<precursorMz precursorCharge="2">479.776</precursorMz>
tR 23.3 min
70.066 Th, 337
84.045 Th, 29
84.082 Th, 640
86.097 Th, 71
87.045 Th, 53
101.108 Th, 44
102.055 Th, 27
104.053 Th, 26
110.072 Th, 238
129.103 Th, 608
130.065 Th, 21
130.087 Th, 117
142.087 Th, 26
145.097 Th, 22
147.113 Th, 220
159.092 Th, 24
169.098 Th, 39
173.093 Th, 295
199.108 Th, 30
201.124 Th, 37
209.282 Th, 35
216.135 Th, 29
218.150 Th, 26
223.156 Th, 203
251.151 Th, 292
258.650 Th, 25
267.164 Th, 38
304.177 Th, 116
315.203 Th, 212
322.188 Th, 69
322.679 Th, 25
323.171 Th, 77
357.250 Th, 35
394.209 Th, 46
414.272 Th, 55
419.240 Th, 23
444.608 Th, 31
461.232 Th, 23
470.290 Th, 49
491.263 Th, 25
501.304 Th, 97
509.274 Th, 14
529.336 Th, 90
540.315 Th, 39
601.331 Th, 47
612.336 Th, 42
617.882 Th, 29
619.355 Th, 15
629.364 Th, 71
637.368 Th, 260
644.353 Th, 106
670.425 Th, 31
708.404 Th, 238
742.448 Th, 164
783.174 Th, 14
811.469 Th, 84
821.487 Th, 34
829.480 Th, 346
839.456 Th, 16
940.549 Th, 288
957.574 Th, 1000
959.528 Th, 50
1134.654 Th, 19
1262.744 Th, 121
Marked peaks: y1 +K 147.11; y2 +A 218.15; y3 +P 315.20; y5 +PQ 540.32; y6 +P 637.37; y7 +A 708.40; y8 +L 821.49; b2 +HL 251.15; b3 +A 322.19; b4 +P 419.24; b5²⁺ +P 258.65; b6 +Q 644.35; b6²⁺ 322.68; y1-H2O 129.10; y1-NH3 130.09; y2-NH3 201.12; b3-H2O 304.18; a2 223.16; int PPQ 323.17; int APPQ 394.21; int PPQPA 491.26; imm(P) 70.07; imm(Q-NH3) 84.05; imm(K-NH3) 84.08; imm(L/I) 86.10; imm(K) 101.11; imm(H) 110.07
Best hit: HLAPPQPAK
Probability correct: 99%
PTMs: none
Elemental formula: C44H71N13O11
Matched intensity: 55%
Bond coverage: 8 of 8
Protein match: Calcipressin-2 (RCAN2, Q14206)
Protein's organism: Homo sapiens
Stretches of unproven order: none
Probably mixed in: KSIQSGPLK (2+, m/z 479.29): b2 216.14; y3 357.25; y4 414.27; y5 501.30; b6 601.33; y6 629.36; y7 742.45; b8 811.47; y8 829.48

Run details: The analysed material came from Homo sapiens. Sample details: material: lung tumor tissue; clinical group: non-small cell lung carcinoma; extract: MHC class I immunoprecipitation (W6/32), eluted peptides. Protease treatment was omitted before the peptides were measured. Data acquired on orbitrap.